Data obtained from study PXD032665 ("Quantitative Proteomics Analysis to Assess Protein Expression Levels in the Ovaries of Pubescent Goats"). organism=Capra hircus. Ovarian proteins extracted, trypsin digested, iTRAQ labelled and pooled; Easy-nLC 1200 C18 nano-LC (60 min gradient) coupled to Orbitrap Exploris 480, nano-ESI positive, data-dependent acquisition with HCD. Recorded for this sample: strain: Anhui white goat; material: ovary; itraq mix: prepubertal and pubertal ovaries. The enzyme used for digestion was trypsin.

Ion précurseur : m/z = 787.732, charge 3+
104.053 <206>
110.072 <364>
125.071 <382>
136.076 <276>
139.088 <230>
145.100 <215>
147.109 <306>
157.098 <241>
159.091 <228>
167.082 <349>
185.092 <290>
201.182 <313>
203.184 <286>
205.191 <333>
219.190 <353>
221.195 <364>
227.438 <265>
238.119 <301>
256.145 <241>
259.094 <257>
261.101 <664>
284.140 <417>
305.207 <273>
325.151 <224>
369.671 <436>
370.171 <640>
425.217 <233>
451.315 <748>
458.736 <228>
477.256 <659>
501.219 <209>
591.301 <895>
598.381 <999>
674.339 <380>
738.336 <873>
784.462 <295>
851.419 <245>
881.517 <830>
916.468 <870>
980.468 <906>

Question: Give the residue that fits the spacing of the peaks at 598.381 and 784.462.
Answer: For a gap of 186.081, the match is tryptophan (W), with residue mass 186.079.

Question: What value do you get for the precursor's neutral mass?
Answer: The value is 2360.174 Da, the product of (m/z − 1.00728) and 3.

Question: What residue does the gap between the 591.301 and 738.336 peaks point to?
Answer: A difference of 147.035 is observed; it matches methionine (M) with oxidation, residue mass 147.035.

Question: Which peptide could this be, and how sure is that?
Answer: {"(itraq8)-GDNM(ox)LEPSANMPWFK(itraq8)": 0.99}

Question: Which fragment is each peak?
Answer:
y1	451.315
y2	598.381
y3	784.462
y4	881.517
b2	477.256
b3	591.301
b4	738.336
b5	851.419
b6	980.468
b4-CH4SO	674.339
b6-CH4SO	916.468
internal PS-CO	157.098
internal PS-H2O	167.082
internal PS	185.092
internal PW-CO	256.145
internal PW	284.140
internal PSAN	370.171
M immonium	104.053
W immonium	159.091

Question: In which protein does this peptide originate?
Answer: Elongation factor 1-alpha (EEF1A1, A0A452E2H7), residues 198 to 212 (shared; other genes: 2).

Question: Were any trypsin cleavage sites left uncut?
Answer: There are none.

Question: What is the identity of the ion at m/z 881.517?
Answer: Peak m/z 881.517 -> y4: the last 4 residues (PWFK), charge 1+.